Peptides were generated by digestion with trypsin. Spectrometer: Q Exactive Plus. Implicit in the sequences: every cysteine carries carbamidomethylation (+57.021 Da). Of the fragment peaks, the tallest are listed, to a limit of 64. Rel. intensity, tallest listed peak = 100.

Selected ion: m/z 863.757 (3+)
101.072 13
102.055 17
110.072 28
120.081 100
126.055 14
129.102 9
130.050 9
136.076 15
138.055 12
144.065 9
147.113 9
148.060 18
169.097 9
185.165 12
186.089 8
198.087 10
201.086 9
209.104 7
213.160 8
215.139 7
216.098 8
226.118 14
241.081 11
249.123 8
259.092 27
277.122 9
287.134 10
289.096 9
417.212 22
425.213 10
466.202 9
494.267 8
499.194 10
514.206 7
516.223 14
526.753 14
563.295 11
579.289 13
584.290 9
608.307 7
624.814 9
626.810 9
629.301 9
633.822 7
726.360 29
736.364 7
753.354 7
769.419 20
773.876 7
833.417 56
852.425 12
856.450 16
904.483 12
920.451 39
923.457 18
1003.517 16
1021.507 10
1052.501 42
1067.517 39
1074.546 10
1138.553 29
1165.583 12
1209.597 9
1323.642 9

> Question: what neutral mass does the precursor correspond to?
2588.249 Da, i.e. (m/z − 1.00728) × 3.

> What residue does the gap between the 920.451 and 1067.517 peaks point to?
Spacing 147.066 -> phenylalanine (F), residue mass 147.068.

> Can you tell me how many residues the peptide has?
24 residues in total.

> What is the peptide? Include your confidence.
- AQHELSSVAEITNAAFSPQNTM[Oxidation]VK: 99%

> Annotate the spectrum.
101.072 -> imm(Q), 102.055 -> imm(E), 110.072 -> imm(H), 120.081 -> imm(F), 129.102 -> y1-H2O, 147.113 -> y1, 186.089 -> int(NA), 198.087 -> int(TN-H2O), 201.086 -> int(AE), 215.139 -> int(IT), 216.098 -> int(TN), 226.118 -> int(PQ), 287.134 -> int(TNA), 417.212 -> y7^2+, 466.202 -> b4, 494.267 -> y4, 526.753 -> b10^2+, 579.289 -> b5, 608.307 -> y5, 624.814 -> b12-H2O^2+, 633.822 -> b12^2+, 726.360 -> b14^2+, 736.364 -> y6, 753.354 -> b7, 769.419 -> y7-CH4SO, 833.417 -> y7, 852.425 -> b8, 856.450 -> y8-CH4SO, 920.451 -> y8, 923.457 -> b9, 1003.517 -> y9-CH4SO, 1052.501 -> b10, 1067.517 -> y9, 1138.553 -> y10, 1165.583 -> b11, 1209.597 -> y11, 1323.642 -> y12

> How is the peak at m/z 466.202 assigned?
mz=466.202; ion=b4; description=the first 4 residues (AQHE), charge 1+